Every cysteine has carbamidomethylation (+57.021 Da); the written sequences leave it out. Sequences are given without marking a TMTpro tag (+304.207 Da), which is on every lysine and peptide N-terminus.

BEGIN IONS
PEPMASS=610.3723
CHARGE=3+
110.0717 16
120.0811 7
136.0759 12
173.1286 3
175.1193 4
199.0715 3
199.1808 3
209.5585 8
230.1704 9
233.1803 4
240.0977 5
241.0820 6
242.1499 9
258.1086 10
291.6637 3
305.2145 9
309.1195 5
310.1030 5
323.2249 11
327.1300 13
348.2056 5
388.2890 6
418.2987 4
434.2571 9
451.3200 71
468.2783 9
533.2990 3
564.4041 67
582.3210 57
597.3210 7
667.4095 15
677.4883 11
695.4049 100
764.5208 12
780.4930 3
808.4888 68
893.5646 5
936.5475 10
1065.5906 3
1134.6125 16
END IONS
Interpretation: YNILQESLIK [confident, 99%]
Modifications: only the fixed ones | Formula: C72[13C]14H143N15[15N]4O23 | Protein match: Myotubularin-related protein 9 (MTMR9, A0A9F2R5T2) | Taxon: Python bivittatus | Order taken from the database: none
Ions assigned: b3 at 695.4049 | y1 at 451.3200 | b4 at 808.4888 | y2 at 564.4041 | b2 at 582.3210 | b7-H2O at 1134.6125 | a3 at 667.4095 | y4 at 764.5208 | Imm-Y at 136.0759 | y3 at 677.4883 | internal QE at 258.1086 | b5 at 936.5475 | tag ion at 305.2145 | b1 at 468.2783 | internal LQ at 242.1499 | y5 at 893.5646 | internal QE-H2O at 240.0977 | b6 at 1065.5906 | a4 at 780.4930

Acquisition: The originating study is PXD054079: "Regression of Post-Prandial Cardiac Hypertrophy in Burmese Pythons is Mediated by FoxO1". The biological source of the sample is Python bivittatus. The sample: material: heart ventricle tissue; mixed: pooled feeding timepoints (TMT multiplex). The proteins were cleaved with trypsin. Instrument of acquisition: Q Exactive HF-X. Fragment peaks have been charge-reduced to 1+ wherever their charge could be determined.